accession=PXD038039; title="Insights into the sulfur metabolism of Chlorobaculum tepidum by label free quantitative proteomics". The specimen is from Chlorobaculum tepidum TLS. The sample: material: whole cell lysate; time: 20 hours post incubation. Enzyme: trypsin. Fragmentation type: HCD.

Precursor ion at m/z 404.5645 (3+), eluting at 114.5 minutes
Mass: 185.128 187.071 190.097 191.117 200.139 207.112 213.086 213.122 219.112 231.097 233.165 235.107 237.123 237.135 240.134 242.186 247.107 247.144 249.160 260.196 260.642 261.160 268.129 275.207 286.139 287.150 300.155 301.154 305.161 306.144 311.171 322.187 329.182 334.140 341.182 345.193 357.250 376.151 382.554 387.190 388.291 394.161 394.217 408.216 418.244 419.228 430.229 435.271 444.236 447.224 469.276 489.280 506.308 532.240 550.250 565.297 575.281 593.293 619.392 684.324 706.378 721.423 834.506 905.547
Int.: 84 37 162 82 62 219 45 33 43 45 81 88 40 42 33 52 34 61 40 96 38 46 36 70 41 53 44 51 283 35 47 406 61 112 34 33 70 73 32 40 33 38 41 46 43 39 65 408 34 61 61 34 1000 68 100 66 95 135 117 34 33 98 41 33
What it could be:
1. AKETYIALFR - 99%
Molecular formula: C57H90N14O15
Calculated mass: 1210.6710 Da
Precursor mass error: +0.5 ppm
Matched intensity: 57%
Bonds covered: 7 of 9
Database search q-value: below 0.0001
Protein: Hydrolase, haloacid dehalogenase-like family (CT1708, Q8KBS5)
Species: Chlorobaculum tepidum
Labelled peaks: 322.187 (y2) | 435.271 (y3) | 506.308 (y4) | 619.392 (y5) | 200.139 (b2) | 329.182 (b3) | 430.229 (b4) | 593.293 (b5) | 706.378 (b6) | 305.161 (y2-NH3) | 418.244 (y3-NH3) | 489.280 (y4-NH3) | 311.171 (b3-H2O) | 575.281 (b5-H2O) | 565.297 (a5) | 185.128 (int. IA) | 213.086 (int. ET-H2O) | 231.097 (int. ET) | 233.165 (int. LF-CO) | 261.160 (int. LF) | 376.151 (int. ETY-H2O) | 394.161 (int. ETY)